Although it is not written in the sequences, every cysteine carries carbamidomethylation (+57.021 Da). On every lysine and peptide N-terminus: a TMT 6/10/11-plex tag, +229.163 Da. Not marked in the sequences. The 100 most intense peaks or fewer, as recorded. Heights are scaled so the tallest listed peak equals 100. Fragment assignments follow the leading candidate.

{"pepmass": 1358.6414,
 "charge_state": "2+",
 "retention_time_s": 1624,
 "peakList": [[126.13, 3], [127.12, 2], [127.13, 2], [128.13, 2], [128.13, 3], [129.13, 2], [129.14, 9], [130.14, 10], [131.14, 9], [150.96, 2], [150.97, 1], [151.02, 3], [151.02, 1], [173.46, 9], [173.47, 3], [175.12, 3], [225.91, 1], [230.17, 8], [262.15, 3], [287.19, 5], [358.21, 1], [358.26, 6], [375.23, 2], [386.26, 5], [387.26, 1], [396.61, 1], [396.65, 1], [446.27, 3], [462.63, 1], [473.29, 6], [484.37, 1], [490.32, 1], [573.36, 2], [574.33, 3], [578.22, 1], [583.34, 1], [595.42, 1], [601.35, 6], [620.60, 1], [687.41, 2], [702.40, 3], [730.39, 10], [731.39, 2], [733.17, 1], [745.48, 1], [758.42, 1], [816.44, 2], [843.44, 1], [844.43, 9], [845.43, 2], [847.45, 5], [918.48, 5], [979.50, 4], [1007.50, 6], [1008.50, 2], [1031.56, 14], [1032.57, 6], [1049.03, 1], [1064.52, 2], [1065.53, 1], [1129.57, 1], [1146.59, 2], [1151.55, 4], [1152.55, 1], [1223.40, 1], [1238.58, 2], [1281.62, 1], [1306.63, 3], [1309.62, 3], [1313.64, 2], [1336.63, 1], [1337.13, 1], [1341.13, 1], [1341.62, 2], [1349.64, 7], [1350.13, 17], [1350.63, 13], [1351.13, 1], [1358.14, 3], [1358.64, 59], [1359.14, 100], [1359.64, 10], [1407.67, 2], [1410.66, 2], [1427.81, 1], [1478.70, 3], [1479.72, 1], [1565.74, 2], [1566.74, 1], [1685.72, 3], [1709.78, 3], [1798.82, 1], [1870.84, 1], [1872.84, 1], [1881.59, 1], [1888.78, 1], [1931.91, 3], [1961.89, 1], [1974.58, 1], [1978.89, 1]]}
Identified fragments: 175.12 y1; 262.15 y2; 375.23 y3; 446.27 y4; 574.33 y5; 687.41 y6; 847.45 y7; 918.48 y8; 1031.56 y9; 1146.59 y10; 1306.63 y11; 1407.67 y12; 1478.70 y13; 1565.74 y14; 1709.78 y16; 1872.84 y17; 287.19 b1; 386.26 b2; 473.29 b3; 601.35 b4; 730.39 b5; 844.43 b6; 1007.50 b7; 1064.52 b8; 1151.55 b9; 1238.58 b10; 1309.62 b11; 1410.66 b12; 1685.72 b14; 1798.82 b15; 358.21 y3-NH3; 1129.57 y10-NH3; 583.34 b4-H2O; 358.26 a2; 573.36 a4; 702.40 a5; 816.44 a6; 979.50 a7; 1281.62 a11; 1349.64 precursor-H2O++; 1350.13 precursor-NH3++; 1358.64 precursor++; 230.17 intact tag; 126.13 reporter ion; 127.12 reporter ion; 127.13 reporter ion; 128.13 reporter ion; 128.13 reporter ion; 129.13 reporter ion; 129.14 reporter ion; 130.14 reporter ion; 131.14 reporter ion; 387.26 b2 13C; 731.39 b5 13C; 845.43 b6 13C; 1008.50 b7 13C; 1032.57 y9 13C; 1152.55 b9 13C; 1350.63 precursor-NH3++ 13C; 1351.13 precursor-NH3++ 13C2; 1359.14 precursor++ 13C; 1359.64 precursor++ 13C2; 1566.74 y14 13C
Peptide: GVSQENYGSSATCDIACLQALSR, probability 0.99
Theoretical neutral mass: 2715.2795 Da
Protein: Chorismate mutase (CTHT_0034520, G0S6D4)
Taxon: Chaetomium thermophilum
Residues whose order the peaks leave open: none

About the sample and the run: The material is from Thermochaetoides thermophila. Recorded for this sample: strain: CGMCC 3.17990; material: mycelium; medium: CCM medium; time: 3 days growth; temperature: 30, 50 and 55 °C mixed in one TMT set; fraction: 1. Proteolysis: trypsin. Peptides were fragmented with HCD and the spectra were recorded on Q Exactive Plus.